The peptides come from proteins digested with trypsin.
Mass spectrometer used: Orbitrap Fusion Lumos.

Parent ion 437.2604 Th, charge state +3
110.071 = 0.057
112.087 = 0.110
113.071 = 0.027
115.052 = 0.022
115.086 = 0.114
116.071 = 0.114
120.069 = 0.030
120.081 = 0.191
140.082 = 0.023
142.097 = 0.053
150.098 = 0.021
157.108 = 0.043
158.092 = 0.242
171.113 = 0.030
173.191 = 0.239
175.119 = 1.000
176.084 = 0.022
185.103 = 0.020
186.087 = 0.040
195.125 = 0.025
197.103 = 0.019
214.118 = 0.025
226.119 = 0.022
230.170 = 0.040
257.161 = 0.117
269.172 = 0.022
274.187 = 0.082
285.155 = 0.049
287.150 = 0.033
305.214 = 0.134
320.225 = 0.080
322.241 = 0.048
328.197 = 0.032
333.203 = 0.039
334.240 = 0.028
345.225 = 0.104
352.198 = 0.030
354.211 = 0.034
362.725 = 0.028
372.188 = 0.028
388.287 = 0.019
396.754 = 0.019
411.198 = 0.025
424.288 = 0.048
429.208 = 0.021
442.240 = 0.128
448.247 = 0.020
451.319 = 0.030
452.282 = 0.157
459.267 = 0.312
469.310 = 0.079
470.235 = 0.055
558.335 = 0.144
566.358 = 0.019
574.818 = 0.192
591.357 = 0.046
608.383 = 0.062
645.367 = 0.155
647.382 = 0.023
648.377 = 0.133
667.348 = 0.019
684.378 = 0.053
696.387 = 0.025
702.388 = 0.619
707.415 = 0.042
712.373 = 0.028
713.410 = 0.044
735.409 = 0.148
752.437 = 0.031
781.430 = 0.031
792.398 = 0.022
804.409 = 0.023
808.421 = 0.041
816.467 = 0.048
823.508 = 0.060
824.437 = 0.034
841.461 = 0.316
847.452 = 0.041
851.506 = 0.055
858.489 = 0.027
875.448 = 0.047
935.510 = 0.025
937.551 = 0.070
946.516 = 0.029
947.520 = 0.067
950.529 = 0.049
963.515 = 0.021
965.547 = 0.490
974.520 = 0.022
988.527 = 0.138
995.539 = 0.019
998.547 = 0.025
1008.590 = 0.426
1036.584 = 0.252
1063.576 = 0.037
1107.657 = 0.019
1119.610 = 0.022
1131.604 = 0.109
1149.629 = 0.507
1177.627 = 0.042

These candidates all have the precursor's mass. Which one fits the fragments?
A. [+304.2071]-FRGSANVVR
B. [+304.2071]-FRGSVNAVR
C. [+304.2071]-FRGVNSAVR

Option B.

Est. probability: 0.99
Explained peaks:
112.087,imm R-NH3
120.081,imm F
157.108,y1-H2O
158.092,y1-NH3
171.113,internal AV
175.119,y1
186.087,internal NA
214.118,internal VN
257.161,y2-NH3
274.187,y2
285.155,internal VNA
305.214,cleaved tag
328.197,y3-NH3
333.203,b3 2+
345.225,y3
372.188,internal SVNA
424.288,a1
442.240,y4-NH3
452.282,b1
459.267,y4
558.335,y5
591.357,b2-NH3
608.383,b2
645.367,y6
648.377,b3-NH3
684.378,y7-H2O
702.388,y7
735.409,b4-NH3
752.437,b4
823.508,a5
841.461,y8-NH3
851.506,b5
858.489,y8
937.551,a6
965.547,b6
1008.590,a7
1036.584,b7